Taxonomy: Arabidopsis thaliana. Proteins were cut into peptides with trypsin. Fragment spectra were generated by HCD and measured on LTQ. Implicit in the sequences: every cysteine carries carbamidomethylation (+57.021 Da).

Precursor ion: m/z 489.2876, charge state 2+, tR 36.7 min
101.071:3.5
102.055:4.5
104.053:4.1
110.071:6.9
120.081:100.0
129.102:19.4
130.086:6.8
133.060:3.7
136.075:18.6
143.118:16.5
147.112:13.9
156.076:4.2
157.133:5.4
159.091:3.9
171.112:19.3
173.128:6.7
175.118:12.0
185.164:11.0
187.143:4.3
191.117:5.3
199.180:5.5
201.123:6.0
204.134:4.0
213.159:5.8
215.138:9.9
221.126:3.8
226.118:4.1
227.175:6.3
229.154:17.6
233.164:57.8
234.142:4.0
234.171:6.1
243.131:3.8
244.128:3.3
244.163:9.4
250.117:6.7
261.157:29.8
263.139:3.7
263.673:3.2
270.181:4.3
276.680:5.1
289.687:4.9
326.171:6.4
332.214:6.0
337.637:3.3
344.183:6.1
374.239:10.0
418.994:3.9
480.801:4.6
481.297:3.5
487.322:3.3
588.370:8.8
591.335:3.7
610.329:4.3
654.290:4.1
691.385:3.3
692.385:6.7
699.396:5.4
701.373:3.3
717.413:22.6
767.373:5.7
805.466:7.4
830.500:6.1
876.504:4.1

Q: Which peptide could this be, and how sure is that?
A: FLETLLNK [99%]

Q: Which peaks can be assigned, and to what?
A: immonium F at 120.081 | a2 at 233.164 | b2 at 261.157 | b6 at 717.413 | y1-H2O at 129.102 | y1 at 147.112 | y3 at 374.239 | internal TL at 215.138 | y4^2 at 244.163 | y5 at 588.370 | y1-NH3 at 130.086 | internal LET-H2O at 326.171 | internal LL at 227.175 | internal LET at 344.183 | y7 at 830.500 | internal LL-CO at 199.180 | b6-H2O at 699.396 | immonium E at 102.055 | internal TL-CO at 187.143 | y2-NH3 at 244.128 | y4 at 487.322